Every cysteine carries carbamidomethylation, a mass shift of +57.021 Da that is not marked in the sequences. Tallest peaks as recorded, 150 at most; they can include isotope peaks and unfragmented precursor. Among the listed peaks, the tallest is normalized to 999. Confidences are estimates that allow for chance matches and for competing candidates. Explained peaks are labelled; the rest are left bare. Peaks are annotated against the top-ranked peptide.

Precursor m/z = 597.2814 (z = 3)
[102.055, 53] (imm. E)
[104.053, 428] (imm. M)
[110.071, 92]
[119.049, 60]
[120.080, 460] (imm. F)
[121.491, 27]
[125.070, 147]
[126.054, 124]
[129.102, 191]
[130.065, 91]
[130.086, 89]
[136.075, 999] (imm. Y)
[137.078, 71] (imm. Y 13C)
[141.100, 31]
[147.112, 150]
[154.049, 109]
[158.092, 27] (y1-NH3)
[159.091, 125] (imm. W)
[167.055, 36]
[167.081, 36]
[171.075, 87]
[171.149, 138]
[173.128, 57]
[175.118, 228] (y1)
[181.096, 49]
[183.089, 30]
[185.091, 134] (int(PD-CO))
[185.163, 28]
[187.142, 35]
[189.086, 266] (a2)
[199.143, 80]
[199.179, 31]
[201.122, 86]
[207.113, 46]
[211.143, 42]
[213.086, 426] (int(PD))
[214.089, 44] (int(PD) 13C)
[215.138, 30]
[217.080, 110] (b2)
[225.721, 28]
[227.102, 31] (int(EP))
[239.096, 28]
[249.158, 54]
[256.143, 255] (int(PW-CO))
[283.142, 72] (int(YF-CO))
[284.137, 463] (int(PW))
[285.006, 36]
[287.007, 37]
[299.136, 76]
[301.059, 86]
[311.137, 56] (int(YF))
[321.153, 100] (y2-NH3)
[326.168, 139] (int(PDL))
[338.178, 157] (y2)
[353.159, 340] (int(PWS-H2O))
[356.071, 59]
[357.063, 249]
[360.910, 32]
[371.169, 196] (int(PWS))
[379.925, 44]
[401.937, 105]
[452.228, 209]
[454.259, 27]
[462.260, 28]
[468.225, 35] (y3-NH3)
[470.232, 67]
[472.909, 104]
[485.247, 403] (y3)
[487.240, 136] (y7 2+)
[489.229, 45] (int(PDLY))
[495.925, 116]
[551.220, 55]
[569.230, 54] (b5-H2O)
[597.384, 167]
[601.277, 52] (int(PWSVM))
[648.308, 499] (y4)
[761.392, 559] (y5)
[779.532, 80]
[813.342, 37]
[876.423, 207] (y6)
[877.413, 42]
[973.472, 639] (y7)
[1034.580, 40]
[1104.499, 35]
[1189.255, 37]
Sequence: SEPWSVMPDLYFYR
Est. probability: 99%
Modified residues: none
Mass error: +2.4 ppm
Intensity explained: 67%
Backbone bonds with an ion: 8 of 13
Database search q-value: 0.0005
Protein: Small ribosomal subunit protein uS2 (RPS0, A0AAV5QVG1)
Observed mass: 1788.822 Da
Order taken from the database: S1-E2, P3-M7

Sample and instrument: organism=Saccharomycopsis capsularis. Sample conditions: strain: CBS 5064; material: cells; treatment: sporulation conditions; medium: YM agar; time: 24 days at 25 °C. Proteins were subjected to digestion with trypsin. Tandem mass spectra were obtained on Q Exactive. Multiply charged fragments may be listed at their singly charged m/z, since the data were charge-deconvoluted.